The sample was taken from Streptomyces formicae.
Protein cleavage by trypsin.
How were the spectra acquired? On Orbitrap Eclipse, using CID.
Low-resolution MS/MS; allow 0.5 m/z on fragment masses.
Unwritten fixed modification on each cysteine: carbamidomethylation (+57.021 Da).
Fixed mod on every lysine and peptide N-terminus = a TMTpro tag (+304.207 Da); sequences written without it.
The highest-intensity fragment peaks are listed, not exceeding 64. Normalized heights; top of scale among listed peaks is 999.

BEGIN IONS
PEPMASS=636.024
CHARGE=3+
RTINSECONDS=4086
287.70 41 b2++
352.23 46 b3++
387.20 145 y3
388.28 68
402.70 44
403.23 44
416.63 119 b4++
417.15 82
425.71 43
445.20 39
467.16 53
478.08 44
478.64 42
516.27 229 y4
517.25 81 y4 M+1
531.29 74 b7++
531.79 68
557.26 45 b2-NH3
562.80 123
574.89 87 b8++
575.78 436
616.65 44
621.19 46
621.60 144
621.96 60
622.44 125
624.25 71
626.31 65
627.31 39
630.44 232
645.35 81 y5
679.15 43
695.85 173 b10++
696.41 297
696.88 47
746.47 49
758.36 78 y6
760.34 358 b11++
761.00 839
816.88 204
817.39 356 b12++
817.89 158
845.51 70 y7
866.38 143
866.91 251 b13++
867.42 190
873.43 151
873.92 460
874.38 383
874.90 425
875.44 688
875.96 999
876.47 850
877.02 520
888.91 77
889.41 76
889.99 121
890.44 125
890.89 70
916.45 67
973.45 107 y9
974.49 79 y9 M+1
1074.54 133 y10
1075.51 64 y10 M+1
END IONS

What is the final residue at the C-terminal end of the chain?
R (arginine).

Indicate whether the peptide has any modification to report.
Negative.

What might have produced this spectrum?
LREETGASLEEIVR [99%]

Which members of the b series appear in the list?
b2, b3, b4, b7, b8, b10, b11, b12 and b13.

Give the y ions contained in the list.
y3, y4, y5, y6, y7, y9 and y10.

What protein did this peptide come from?
NAD-specific glutamate dehydrogenase, large form (KY5_3163c, A0A291Q8Z4), residues 1387 to 1400.

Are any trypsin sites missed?
Number missed: 1, directly after R2.